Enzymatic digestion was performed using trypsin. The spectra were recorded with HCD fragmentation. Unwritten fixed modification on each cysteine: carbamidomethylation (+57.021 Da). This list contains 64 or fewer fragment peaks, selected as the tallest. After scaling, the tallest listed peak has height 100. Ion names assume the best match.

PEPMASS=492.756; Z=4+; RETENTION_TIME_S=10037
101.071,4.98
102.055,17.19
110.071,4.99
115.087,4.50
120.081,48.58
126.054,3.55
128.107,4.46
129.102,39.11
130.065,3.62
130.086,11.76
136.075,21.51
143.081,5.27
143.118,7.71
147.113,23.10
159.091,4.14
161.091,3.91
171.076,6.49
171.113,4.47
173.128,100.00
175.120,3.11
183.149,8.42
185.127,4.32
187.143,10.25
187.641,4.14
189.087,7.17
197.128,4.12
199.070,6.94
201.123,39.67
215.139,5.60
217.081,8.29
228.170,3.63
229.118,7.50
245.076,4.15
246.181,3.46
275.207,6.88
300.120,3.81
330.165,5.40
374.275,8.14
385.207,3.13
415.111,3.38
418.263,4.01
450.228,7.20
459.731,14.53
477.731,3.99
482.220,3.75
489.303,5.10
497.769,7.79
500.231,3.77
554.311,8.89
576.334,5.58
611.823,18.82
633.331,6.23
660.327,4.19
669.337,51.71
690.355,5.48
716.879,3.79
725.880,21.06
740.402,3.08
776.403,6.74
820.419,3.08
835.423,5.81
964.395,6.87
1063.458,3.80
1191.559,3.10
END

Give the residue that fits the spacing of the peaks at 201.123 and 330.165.
The gap is 129.042, which matches glutamate (E), residue mass 129.043.

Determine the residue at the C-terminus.
K (lysine).

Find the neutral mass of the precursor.
With 1.00728 as the proton mass, (m/z − 1.00728) × 4 = 1966.995 Da.

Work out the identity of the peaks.
147.113 y(1); 275.207 y(2); 374.275 y(3); 187.641 y(3)^2+; 489.303 y(4); 576.334 y(5); 497.769 y(8)^2+; 554.311 y(9)^2+; 611.823 y(10)^2+; 669.337 y(11)^2+; 725.880 y(12)^2+; 776.403 y(13)^2+; 201.123 b(2); 330.165 b(3); 129.102 y(1)-18; 130.086 y(1)-17; 660.327 y(11)-18^2+; 716.879 y(12)-18^2+; 500.231 b(5)-18; 173.128 a(2); 161.091 ST-28 internal; 171.076 ST-18 internal; 187.143 TL-28 internal; 189.087 ST internal; 197.128 TL-18 internal; 199.070 ES-18 internal; 215.139 TL internal; 217.081 ES internal; 228.170 VK internal; 229.118 LD internal; 102.055 immonium E; 120.081 immonium F

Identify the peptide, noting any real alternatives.
#1 SIESTLDDLFRN[+0.9840]SDVKK: 99%

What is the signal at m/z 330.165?
The peak at m/z 330.165 comes from b(3), that is, the first 3 residues (SIE), charge 1+.